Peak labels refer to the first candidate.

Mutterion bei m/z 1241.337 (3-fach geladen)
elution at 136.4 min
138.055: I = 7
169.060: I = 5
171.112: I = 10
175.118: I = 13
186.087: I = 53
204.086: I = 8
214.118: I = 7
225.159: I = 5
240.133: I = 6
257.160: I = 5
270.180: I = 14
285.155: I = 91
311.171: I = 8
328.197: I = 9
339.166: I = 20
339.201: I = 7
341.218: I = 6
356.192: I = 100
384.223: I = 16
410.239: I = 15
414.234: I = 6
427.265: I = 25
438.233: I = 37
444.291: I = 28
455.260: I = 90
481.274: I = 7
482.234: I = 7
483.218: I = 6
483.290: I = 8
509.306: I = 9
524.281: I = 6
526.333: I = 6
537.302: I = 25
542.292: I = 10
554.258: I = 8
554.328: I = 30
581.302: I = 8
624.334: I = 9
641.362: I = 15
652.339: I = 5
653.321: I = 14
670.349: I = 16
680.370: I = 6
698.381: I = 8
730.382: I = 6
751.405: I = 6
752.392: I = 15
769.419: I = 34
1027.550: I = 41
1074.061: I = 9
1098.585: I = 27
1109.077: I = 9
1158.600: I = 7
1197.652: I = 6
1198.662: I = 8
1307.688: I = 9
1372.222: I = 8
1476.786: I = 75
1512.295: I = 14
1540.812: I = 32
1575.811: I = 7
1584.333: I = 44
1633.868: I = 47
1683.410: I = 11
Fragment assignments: 175.118 (y1), 444.291 (y4), 730.382 (y7), 1027.550 (y10), 1098.585 (y11), 1197.652 (y12), 1109.077 (y21^2+), 1158.600 (y22^2+), 1307.688 (y25^2+), 1476.786 (y28^2+), 1512.295 (y29^2+), 1540.812 (y30^2+), 1584.333 (y31^2+), 1633.868 (y32^2+), 1683.410 (y33^2+), 186.087 (b2), 285.155 (b3), 356.192 (b4), 455.260 (b5), 554.328 (b6), 641.362 (b7), 698.381 (b8), 769.419 (b9), 328.197 (y3-NH3), 427.265 (y4-NH3), 542.292 (y5-NH3), 1575.811 (y31-NH3^2+), 169.060 (b2-NH3), 339.166 (b4-NH3), 438.233 (b5-NH3), 537.302 (b6-NH3), 624.334 (b7-NH3), 680.370 (b8-H2O), 751.405 (b9-H2O), 752.392 (b9-NH3), 257.160 (a3), 526.333 (a6), 171.112 (internal VA), 214.118 (internal NV), 270.180 (internal VAV), 339.201 (internal PLQ), 341.218 (internal QLV), 384.223 (internal NVAV), 410.239 (internal APLQ), 524.281 (internal PLQGQ), 1198.662 (y12 iso1)
Proposed peptide: ANVAVVSGAPLQGQLVARPSSINYMVAPVTGNDVGIR picked at isotope +1 (fairly confident)
Modified residues: none | Share of listed intensity explained: 88% | Protein match: Syntenin-1 (SDCBP, O00560) | Position in protein: 68-104 | Organism: Homo sapiens | Order not shown by the fragments: A1-N2, P10-Q12, G13-L15, A17-M25, P28-T30, G31-D33, V34-I36

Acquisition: This one is from Homo sapiens. Protease: trypsin. Fragmented using HCD.